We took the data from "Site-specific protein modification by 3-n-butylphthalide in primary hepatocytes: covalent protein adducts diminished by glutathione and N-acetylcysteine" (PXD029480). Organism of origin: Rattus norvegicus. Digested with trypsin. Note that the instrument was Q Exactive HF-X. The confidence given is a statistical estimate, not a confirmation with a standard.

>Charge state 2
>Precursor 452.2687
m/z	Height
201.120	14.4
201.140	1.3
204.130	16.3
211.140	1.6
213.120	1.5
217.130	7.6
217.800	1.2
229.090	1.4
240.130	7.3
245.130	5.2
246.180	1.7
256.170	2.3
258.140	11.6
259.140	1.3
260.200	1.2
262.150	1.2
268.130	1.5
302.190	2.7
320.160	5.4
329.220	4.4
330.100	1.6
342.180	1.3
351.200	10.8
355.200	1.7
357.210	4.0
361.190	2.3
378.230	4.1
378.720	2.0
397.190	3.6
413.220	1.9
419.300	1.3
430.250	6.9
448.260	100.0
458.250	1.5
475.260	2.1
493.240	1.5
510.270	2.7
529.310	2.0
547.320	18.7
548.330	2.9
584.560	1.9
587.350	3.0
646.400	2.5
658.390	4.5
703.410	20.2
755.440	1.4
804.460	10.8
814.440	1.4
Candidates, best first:
1) VTGVVPFGK (confidence 99%)
Molecular formula: C43H70N10O11
Error: +0.3 ppm
Observed mass: 902.523 Da
Stretches of unproven order: G8-K9
Ions assigned: 204.130: y2; 351.200: y3; 448.260: y4; 547.320: y5; 646.400: y6; 703.410: y7; 804.460: y8; 201.120: b2; 258.140: b3; 357.210: b4; 240.130: b3-H2O